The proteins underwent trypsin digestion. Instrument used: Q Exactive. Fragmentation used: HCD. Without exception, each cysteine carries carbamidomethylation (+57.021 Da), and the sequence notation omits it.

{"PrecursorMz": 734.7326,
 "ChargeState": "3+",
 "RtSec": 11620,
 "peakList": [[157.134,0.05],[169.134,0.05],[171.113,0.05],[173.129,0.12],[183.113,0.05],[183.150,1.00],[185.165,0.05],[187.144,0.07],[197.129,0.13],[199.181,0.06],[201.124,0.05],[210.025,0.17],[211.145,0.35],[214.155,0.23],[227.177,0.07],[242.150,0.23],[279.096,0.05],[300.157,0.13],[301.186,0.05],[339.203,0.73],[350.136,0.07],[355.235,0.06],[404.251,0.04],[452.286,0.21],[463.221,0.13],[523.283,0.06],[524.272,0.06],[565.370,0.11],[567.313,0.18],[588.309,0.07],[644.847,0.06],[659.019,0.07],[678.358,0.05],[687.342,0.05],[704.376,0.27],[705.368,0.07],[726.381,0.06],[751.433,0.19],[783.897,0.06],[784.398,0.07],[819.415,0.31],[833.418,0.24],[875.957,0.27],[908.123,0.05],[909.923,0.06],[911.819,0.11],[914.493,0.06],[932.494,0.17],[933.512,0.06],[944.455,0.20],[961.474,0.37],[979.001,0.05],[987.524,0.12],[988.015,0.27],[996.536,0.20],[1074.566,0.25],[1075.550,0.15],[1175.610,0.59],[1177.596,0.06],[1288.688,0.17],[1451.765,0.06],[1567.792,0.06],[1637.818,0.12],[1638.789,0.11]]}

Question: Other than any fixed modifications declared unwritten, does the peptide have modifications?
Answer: No modification to report.

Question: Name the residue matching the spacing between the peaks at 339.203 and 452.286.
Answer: A residue mass of 113.084, that of leucine or isoleucine (L/I), matches the observed gap of 113.083.

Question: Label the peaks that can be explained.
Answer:
404.251 y4
567.313 y5
704.376 y6
833.418 y7
961.474 y8
1074.566 y9
1175.610 y10
588.309 y10++
1288.688 y11
644.847 y11++
1451.765 y12
726.381 y12++
783.897 y13++
1637.818 y14
819.415 y14++
875.957 y15++
932.494 y16++
996.536 y17++
211.145 b2
339.203 b3
452.286 b4
565.370 b5
751.433 b7
914.493 b8
687.342 y6-NH3
944.455 y8-NH3
987.524 y17-H2O++
988.015 y17-NH3++
183.150 a2
173.129 int SL-CO
183.113 int SL-H2O
199.181 int IL-CO
201.124 int SL
214.155 int IQ-CO
227.177 int IL
242.150 int IQ
279.096 int DY
300.157 int LAD
350.136 int ADY
355.235 int IQI
463.221 int LADY
784.398 y13++ iso1

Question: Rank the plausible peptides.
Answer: PIQILADYLTLQEHYGSLK - 99%

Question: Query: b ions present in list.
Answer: b2, b3, b4, b5, b7 and b8.

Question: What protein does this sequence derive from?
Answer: Ornithine transcarbamylase, mitochondrial (Otc, P11725), residues 169 to 187.

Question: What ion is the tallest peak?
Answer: Peak at m/z 183.150, assigned a2: the first 2 residues (PI), charge 1+, minus CO.